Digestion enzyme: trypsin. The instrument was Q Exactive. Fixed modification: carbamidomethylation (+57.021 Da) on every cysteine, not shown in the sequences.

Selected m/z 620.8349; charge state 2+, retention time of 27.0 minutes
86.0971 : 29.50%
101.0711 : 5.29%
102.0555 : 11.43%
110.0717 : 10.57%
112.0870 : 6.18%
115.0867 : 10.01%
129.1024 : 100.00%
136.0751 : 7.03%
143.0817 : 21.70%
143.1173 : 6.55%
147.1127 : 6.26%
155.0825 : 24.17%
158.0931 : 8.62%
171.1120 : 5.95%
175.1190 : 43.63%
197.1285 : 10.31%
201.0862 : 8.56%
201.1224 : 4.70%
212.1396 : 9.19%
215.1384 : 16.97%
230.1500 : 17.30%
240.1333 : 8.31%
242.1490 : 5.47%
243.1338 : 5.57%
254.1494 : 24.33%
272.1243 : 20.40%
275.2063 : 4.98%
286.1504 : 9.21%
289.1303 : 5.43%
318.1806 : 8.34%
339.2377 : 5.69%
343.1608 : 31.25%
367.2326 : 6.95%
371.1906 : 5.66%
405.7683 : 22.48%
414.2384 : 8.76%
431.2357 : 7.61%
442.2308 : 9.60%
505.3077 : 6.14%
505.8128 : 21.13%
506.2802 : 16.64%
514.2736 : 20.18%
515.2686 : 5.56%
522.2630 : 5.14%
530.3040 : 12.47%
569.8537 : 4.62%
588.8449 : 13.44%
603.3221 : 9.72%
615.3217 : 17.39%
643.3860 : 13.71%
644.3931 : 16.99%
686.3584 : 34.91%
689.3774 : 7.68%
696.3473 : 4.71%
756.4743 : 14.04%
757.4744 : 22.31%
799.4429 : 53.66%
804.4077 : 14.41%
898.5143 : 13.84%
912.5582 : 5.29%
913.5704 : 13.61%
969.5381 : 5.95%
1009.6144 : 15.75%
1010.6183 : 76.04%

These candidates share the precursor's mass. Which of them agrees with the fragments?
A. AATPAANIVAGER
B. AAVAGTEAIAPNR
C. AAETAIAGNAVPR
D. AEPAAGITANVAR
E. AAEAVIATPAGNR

Choose E, AAEAVIATPAGNR.

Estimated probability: 0.99
Marked peaks: 175.1190 = y1, 514.2736 = y5, 615.3217 = y6, 686.3584 = y7, 799.4429 = y8, 898.5143 = y9, 143.0817 = b2, 272.1243 = b3, 343.1608 = b4, 442.2308 = b5, 158.0931 = y1-NH3, 115.0867 = a2, 414.2384 = a5, 371.1906 = internal AEAV, 86.0971 = imm L/I, 102.0555 = imm E, 112.0870 = imm R-NH3